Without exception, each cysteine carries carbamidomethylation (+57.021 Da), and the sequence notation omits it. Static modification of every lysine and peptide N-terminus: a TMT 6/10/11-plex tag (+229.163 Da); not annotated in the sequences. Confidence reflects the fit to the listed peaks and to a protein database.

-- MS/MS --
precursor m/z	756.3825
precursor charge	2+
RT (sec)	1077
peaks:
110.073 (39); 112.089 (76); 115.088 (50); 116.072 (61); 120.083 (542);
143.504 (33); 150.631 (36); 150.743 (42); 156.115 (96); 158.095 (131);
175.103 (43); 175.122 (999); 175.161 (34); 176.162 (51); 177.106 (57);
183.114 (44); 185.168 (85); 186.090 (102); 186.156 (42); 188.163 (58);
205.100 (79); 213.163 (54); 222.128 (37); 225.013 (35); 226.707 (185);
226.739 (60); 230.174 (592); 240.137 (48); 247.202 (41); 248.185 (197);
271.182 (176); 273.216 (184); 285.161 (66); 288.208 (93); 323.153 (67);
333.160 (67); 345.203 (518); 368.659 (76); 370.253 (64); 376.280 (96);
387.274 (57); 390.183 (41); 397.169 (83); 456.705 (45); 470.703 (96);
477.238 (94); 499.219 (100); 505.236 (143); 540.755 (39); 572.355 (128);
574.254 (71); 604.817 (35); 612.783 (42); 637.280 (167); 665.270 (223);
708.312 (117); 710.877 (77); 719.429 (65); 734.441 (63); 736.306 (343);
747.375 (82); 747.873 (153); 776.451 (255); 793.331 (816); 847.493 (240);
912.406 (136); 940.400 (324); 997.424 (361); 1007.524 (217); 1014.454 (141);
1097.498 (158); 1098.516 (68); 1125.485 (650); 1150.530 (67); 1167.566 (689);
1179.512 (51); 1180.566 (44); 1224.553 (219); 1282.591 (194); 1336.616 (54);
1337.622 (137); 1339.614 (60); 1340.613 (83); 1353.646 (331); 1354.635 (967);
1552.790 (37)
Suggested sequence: DCCAGFGQVIR [99%]
Modifications: only the fixed ones; Formula: C60[13C]4H103N18[15N]O19S2; Precursor error: +18.6 ppm; Explained intensity: 68%; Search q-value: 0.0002; Observed mass: 1510.750 Da; Residues whose order the peaks leave open: none
Peak labels: 175.122 y1, 288.208 y2, 387.274 y3, 572.355 y5, 719.429 y6, 776.451 y7, 847.493 y8, 1007.524 y9, 1167.566 y10, 345.203 b1, 505.236 b2, 665.270 b3, 736.306 b4, 793.331 b5, 940.400 b6, 997.424 b7, 1125.485 b8, 1224.553 b9, 158.095 y1-NH3, 271.182 y2-NH3, 370.253 y3-NH3, 1150.530 y10-NH3, 477.238 a2, 637.280 a3, 708.312 a4, 912.406 a6, 1097.498 a8, 747.375 precursor-H2O²⁺, 747.873 precursor-NH3²⁺, 177.106 int(GF-CO), 185.168 int(VI-CO), 186.090 int(GQ), 205.100 int(GF), 213.163 int(VI), 285.161 int(GQV), 333.160 int(FGQ), 390.183 int(GFGQ), 112.089 immonium R-NH3, 120.083 immonium F, 230.174 tag ion, 1098.516 a8 isotope

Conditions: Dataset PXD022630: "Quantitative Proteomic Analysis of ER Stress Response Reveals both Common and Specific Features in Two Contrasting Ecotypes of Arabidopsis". The sample derives from Arabidopsis thaliana. The study compares the proteome response to endoplasmic reticulum stress, induced by tunicamycin, in seedlings of two Arabidopsis ecotypes (Col and Ler) differing in stress sensitivity, with a bzip28 bzip60 double mutant in the Col background as a further control. Untreated and treated seedlings were analysed in three biological replicates using TMT isobaric labelling, so each run holds a mix of conditions. Experimental condition: material: whole seedlings. The enzyme used for digestion was trypsin. Mass spectrometer: Q Exactive. Fragmentation method: HCD.